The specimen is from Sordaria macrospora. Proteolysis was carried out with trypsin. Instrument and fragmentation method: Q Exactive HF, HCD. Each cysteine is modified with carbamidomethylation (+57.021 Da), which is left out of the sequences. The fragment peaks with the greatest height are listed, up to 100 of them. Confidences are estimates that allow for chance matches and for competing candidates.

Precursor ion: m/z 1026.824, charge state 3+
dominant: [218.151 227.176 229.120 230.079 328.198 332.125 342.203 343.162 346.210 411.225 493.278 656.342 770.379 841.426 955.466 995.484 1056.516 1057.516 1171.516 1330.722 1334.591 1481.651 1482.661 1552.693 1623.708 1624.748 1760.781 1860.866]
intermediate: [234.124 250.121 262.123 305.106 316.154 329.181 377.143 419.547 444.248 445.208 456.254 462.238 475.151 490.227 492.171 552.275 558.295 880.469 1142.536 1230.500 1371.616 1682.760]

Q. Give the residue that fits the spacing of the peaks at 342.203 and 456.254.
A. The gap amounts to 114.051; the matching residue is asparagine (N) at residue mass 114.043.

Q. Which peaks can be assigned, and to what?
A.
ion	m/z
y2	218.151
y3	346.210
y4	493.278
y5	656.342
y6	770.379
y7	841.426
y8	955.466
y9	1056.516
y10	1171.516
y11	1334.591
y12	1481.651
y13	1552.693
y15	1760.781
b2	227.176
b3	342.203
b4	456.254
y3-18	328.198
y3-17	329.181
internal LD	229.120
internal DN	230.079
internal SVE	316.154
internal LDN	343.162
internal LDNF	490.227
internal DNFD	492.171
y12+i	1482.661

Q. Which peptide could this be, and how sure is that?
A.
1) ILDNFDSVESVVHAAFYDTNANYFQAK [firm, 99%]

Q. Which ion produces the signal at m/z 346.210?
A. Ion: y3. m/z: 346.210. Corresponds to the last 3 residues (QAK), charge 1+.